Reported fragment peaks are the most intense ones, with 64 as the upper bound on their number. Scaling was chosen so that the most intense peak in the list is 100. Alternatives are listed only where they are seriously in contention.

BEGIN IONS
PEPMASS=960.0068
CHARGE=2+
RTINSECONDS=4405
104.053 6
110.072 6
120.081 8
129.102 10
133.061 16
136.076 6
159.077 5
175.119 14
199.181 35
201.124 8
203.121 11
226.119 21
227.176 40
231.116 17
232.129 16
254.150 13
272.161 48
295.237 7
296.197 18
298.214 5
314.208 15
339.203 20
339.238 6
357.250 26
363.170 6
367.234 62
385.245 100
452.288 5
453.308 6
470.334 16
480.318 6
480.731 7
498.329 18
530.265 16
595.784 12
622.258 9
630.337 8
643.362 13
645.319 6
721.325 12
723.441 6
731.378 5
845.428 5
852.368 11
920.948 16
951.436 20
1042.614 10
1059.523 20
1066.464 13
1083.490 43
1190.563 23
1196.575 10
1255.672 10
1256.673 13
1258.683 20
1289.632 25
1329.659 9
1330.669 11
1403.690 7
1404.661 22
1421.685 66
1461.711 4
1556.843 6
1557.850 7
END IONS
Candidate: IISALPQLPGHTNDVMVN
Confidence: very high
PTMs: none
Error: +0.4 ppm
Bonds covered: 9 of 17
From protein: Sec1 family domain-containing protein 2 (SCFD2, Q8WU76)
Location: 293-310
Precursor neutral mass: 1917.999 Da
Assignments:
* 104.053 = Imm-M
* 110.072 = Imm-H
* 133.061 = y1
* 159.077 = internal SA
* 199.181 = a2
* 201.124 = internal IS
* 203.121 = internal VM-CO
* 226.119 = internal PQ
* 227.176 = b2
* 231.116 = internal VM
* 232.129 = y2
* 254.150 = internal ISA-H2O
* 272.161 = internal ISA
* 296.197 = b3-H2O
* 314.208 = b3
* 339.203 = internal LPQ
* 357.250 = a4
* 363.170 = y3
* 367.234 = b4-H2O
* 385.245 = b4
* 452.288 = internal LPQL
* 470.334 = a5
* 480.318 = b5-H2O
* 498.329 = b5
* 622.258 = internal PGHTND
* 630.337 = internal PQLPGH
* 723.441 = b7
* 1066.464 = y10-NH3
* 1083.490 = y10
* 1196.575 = y11
* 1404.661 = y13-NH3
* 1421.685 = y13
* 1556.843 = b15
* 1557.850 = b15 13C

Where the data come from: The sample derives from Homo sapiens. The data were collected using HCD fragmentation.